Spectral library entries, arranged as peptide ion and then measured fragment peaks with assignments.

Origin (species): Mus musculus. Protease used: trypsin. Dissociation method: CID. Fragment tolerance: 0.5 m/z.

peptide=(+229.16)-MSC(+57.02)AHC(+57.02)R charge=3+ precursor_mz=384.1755
109.98 Th, 43 "imm H"
115.91 Th, 42
133.03 Th, 38
175.09 Th, 76 "y1"
181.01 Th, 38
224.16 Th, 27
236.65 Th, 450 "y3^2"
241.35 Th, 25
250.10 Th, 56
272.08 Th, 157 "y4^2"
273.15 Th, 51
281.70 Th, 33
290.51 Th, 37
294.58 Th, 75
295.61 Th, 102
317.91 Th, 39
321.71 Th, 24
331.61 Th, 27
335.06 Th, 774 "y2"
336.01 Th, 43
340.14 Th, 42
343.55 Th, 41
347.85 Th, 64
349.14 Th, 108
352.23 Th, 160 "y5^2"
353.74 Th, 270
357.72 Th, 271
361.25 Th, 146 "b1"
362.36 Th, 35 "b1 iso1"
363.00 Th, 54
364.13 Th, 40
365.98 Th, 68
368.87 Th, 54
369.87 Th, 74
372.23 Th, 30
374.28 Th, 81
375.48 Th, 98
378.15 Th, 537 "p-H2O^3"
394.65 Th, 341
395.82 Th, 56
408.66 Th, 300 "b5^2"
416.96 Th, 27
430.19 Th, 48
447.07 Th, 87
448.24 Th, 216 "b2"
461.59 Th, 29
465.09 Th, 232
466.27 Th, 50
472.03 Th, 999 "y3"
472.94 Th, 155 "y3 iso1"
474.74 Th, 56
487.90 Th, 40
488.77 Th, 93 "b6^2"
497.63 Th, 625
517.09 Th, 320
518.05 Th, 29
543.10 Th, 262 "y4"
544.14 Th, 52 "y4 iso1"
558.64 Th, 30
580.05 Th, 34
608.16 Th, 329 "b3"
651.05 Th, 31
679.01 Th, 347 "b4"
680.04 Th, 49 "b4 iso1"
Conf.: confident, 99%

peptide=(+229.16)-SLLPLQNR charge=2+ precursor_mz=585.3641
230.21 Th, 146
272.16 Th, 28
273.18 Th, 54
301.23 Th, 190
317.14 Th, 56 "b1"
339.20 Th, 28
344.29 Th, 29
376.29 Th, 27
387.26 Th, 56
400.32 Th, 24
402.10 Th, 26 "a2"
415.17 Th, 430
416.02 Th, 25
417.29 Th, 58
430.32 Th, 123 "b2"
457.16 Th, 32
461.09 Th, 27
472.01 Th, 32
475.63 Th, 35
500.28 Th, 420
515.27 Th, 26 "a3"
524.31 Th, 32
527.13 Th, 25
528.27 Th, 999
532.58 Th, 38
541.31 Th, 241
543.31 Th, 444 "b3"
550.24 Th, 125
557.19 Th, 191
558.92 Th, 94
564.40 Th, 89
567.21 Th, 167
568.21 Th, 293
569.26 Th, 79
570.49 Th, 87
572.71 Th, 433
573.94 Th, 25
574.72 Th, 24
576.49 Th, 508 "p-H2O^2"
579.17 Th, 151
610.24 Th, 43 "y5-NH3"
626.22 Th, 29
627.17 Th, 262 "y5"
628.16 Th, 44 "y5 iso1"
633.25 Th, 27
658.02 Th, 25
660.99 Th, 53
688.55 Th, 30
689.54 Th, 28
707.78 Th, 118
728.22 Th, 27
740.26 Th, 108 "y6"
745.36 Th, 29
753.36 Th, 91 "b5"
853.33 Th, 93 "y7"
881.30 Th, 89 "b6"
921.15 Th, 25
940.44 Th, 74
995.44 Th, 86 "b7"
1011.29 Th, 64
1012.40 Th, 91
1013.39 Th, 60
1014.37 Th, 57
1015.42 Th, 53
Conf.: confident, 99%